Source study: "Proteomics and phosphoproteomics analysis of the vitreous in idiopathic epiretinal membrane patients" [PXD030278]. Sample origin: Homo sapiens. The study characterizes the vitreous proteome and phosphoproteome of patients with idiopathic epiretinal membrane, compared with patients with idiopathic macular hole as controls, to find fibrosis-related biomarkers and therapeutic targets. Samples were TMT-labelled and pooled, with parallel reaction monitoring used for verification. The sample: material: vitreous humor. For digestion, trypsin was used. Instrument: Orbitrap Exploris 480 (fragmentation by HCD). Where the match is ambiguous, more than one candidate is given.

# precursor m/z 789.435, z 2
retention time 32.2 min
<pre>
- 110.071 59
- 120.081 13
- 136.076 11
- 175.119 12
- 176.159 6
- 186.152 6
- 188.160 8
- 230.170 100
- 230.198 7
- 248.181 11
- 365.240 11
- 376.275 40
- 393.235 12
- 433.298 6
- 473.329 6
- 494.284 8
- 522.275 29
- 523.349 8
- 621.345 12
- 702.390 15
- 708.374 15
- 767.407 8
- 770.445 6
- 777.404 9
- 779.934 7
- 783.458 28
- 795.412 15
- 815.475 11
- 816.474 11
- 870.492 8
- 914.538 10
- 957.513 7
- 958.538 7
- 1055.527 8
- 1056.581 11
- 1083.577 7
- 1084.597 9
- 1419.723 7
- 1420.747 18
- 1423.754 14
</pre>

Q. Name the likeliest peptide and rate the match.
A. [+229.1629]-YEVSSPYFK[+229.1629]
Certainty: very high

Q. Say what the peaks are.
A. 376.28 (y1+ +K[+229.1629]), 523.35 (y2+ +F), 783.46 (y4+ +PY), 870.49 (y5+ +S), 957.51 (y6+ +S), 1056.58 (y7+ +V), 393.24 (b1+ +[+229.1629]-Y), 522.28 (b2+ +E), 621.35 (b3+ +V), 708.37 (b4+ +S), 795.41 (b5+ +S), 1055.53 (b7+ +PY), 777.40 (b5-H2O+), 365.24 (a1+), 494.28 (a2+), 120.08 (imm(F)), 136.08 (imm(Y)), 230.17 (whole tag)

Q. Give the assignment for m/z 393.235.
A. The peak at m/z 393.235 is assigned to b1+, which represents the first residue (Y), charge 1+.

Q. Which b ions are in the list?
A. b1, b2, b3, b4, b5 and b7.

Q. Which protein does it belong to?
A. Cadherin-13 (CDH13, P55290), residues 66 to 74.